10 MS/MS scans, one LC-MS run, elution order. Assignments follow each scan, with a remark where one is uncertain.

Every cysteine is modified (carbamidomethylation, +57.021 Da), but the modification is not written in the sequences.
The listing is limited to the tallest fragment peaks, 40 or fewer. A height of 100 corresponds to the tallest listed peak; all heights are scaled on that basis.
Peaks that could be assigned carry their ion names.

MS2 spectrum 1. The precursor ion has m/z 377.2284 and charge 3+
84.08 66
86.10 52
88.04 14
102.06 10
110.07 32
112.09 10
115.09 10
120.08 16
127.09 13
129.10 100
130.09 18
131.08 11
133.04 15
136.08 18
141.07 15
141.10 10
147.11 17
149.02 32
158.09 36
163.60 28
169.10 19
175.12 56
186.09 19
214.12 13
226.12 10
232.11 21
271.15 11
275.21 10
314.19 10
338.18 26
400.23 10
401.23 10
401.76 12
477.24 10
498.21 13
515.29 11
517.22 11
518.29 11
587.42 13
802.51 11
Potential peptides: unidentified

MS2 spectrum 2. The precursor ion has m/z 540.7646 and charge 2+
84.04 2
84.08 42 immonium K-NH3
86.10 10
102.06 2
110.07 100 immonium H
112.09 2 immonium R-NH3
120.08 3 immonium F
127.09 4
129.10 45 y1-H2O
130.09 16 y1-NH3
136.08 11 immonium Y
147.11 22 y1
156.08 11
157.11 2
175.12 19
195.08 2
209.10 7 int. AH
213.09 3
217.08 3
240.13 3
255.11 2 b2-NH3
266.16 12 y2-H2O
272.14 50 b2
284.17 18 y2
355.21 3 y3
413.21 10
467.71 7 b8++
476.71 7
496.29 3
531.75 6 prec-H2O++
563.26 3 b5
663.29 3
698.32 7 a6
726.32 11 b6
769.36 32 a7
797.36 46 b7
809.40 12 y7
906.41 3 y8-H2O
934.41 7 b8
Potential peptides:
#1 RN(deam)GFSYAHK 99%

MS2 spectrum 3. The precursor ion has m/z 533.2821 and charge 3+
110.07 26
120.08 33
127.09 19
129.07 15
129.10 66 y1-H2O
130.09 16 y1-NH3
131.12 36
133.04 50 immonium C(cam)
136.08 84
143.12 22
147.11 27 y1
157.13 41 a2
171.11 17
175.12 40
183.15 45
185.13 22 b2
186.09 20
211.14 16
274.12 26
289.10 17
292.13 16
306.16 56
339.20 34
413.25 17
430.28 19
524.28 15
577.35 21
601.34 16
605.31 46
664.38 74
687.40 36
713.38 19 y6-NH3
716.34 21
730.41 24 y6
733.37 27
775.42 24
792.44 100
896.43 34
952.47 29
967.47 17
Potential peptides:
#1 LAPIQGQCPDSLK(carb)K 35%

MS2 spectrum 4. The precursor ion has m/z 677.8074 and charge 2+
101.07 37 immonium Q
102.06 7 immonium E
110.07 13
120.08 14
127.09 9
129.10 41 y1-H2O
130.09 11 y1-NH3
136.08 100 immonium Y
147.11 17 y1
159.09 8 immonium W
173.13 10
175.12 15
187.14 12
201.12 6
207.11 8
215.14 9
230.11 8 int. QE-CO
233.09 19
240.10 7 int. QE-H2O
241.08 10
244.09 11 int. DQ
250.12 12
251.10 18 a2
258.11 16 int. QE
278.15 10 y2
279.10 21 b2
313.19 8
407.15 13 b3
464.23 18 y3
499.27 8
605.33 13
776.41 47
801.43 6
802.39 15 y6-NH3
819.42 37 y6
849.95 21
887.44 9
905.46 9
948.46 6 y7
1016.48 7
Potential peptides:
#1 YDQEPSK(carb)WMK 90%

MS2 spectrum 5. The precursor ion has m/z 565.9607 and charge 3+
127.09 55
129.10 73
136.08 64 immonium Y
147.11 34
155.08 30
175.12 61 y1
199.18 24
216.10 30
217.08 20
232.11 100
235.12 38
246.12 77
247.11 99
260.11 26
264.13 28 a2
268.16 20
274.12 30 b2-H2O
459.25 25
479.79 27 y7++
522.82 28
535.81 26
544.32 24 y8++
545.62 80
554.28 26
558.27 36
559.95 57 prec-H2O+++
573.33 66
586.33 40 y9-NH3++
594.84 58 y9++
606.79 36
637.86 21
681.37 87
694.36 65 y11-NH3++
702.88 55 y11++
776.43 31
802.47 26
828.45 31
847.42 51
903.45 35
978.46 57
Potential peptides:
#1 QYSETELEK(carb)ITRR 35%

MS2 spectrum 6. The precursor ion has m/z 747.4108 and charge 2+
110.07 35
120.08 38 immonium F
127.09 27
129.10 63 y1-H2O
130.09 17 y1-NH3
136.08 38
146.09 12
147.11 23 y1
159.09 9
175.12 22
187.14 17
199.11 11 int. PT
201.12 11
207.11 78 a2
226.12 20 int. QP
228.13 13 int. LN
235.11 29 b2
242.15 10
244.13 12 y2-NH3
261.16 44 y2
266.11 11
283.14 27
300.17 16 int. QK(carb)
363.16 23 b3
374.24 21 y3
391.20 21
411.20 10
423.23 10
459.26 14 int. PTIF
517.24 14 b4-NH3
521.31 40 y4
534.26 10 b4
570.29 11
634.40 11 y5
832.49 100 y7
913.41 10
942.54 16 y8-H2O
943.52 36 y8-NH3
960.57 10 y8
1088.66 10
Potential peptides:
#1 SFQK(carb)QPTIFLNK 90%

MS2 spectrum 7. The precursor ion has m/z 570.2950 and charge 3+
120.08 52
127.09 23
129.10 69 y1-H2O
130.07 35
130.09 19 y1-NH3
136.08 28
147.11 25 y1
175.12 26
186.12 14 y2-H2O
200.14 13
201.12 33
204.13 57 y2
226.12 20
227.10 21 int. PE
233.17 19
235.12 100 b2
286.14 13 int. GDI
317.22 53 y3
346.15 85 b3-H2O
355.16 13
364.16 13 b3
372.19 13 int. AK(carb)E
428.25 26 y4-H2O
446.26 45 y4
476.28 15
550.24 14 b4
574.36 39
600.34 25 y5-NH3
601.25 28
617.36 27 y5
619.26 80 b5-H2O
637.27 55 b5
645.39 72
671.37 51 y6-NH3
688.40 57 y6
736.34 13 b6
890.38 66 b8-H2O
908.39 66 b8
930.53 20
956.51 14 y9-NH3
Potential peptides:
#1 HPEWSVGDIAK(carb)ELGK 90%

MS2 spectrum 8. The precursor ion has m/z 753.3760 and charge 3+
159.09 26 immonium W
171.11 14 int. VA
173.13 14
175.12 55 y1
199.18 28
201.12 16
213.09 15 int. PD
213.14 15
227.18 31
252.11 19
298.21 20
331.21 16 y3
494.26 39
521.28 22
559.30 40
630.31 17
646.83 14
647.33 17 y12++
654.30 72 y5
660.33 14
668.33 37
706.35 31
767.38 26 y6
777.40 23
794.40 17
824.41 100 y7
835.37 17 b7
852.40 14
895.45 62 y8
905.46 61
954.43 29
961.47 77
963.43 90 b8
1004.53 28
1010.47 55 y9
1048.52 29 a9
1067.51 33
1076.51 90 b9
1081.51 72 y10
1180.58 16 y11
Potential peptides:
#1 GWIHPDEQLVADAGICYGVR selected as M+2 90%

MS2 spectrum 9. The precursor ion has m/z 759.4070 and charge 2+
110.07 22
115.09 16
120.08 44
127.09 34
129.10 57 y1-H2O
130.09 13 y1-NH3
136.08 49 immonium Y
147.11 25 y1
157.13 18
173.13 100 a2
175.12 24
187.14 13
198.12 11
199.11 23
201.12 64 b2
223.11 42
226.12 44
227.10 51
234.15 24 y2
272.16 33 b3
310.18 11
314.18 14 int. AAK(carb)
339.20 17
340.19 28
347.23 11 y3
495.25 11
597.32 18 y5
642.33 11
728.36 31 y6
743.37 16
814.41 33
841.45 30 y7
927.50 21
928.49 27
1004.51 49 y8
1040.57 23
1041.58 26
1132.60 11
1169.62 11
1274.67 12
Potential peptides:
#1 TVAAK(carb)YIMSYISK 75%
#2 (carb)-TVAAKYIMSYISK 5%

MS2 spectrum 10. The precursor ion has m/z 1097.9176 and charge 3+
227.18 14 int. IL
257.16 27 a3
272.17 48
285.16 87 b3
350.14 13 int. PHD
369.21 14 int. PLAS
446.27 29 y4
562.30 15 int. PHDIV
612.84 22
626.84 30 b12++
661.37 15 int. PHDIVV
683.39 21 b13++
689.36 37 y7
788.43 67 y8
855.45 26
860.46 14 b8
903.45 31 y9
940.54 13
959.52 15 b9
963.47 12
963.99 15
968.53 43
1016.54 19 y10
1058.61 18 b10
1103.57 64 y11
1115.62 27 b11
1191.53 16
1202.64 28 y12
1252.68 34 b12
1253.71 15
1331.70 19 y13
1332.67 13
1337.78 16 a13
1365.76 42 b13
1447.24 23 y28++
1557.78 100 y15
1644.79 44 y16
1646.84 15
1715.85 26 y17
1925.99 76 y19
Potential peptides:
#1 GNILPHDIVVGHLPLASPEEVSLDVGADITGR selected as M+1 99%

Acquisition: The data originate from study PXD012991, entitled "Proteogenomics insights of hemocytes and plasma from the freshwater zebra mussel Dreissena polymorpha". Derived from Dreissena polymorpha. Digestion: trypsin. Mass spectrometer: Q Exactive.